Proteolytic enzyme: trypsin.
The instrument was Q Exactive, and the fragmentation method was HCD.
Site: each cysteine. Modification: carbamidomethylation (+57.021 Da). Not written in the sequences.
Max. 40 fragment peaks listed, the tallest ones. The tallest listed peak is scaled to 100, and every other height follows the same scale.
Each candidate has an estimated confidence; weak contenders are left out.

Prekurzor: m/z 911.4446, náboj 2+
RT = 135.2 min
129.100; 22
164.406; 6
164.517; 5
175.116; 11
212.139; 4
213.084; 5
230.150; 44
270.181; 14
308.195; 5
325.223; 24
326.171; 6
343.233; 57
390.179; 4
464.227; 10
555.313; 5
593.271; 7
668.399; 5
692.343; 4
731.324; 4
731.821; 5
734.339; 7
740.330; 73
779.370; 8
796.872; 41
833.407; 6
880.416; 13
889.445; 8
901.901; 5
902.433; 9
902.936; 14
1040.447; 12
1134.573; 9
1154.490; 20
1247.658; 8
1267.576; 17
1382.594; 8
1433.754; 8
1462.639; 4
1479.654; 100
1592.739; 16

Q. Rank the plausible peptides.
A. TKLPDLNCTSVESAMR, 99%

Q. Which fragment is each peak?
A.
y1+: 175.116
y4+: 464.227
y5+: 593.271
y6+: 692.343
y7+: 779.370
y8+: 880.416
y9+: 1040.447
y10+: 1154.490
y11+: 1267.576
y12+: 1382.594
y13+: 1479.654
y13++: 740.330
y14+: 1592.739
y14++: 796.872
b2+: 230.150
b3+: 343.233
b5+: 555.313
b6+: 668.399
y13-NH3+: 1462.639
y13-H2O++: 731.324
y13-NH3++: 731.821
b2-H2O+: 212.139
b3-H2O+: 325.223
precursor-H2O++: 902.433
precursor-NH3++: 902.936
internal LPD: 326.171

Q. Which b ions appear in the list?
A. b2, b3, b5 and b6.

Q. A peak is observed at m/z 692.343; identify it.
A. That peak, m/z 692.343, is y6+: the last 6 residues (VESAMR), charge 1+.

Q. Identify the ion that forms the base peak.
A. m/z 1479.654: y13+, the last 13 residues (PDLNCTSVESAMR), charge 1+.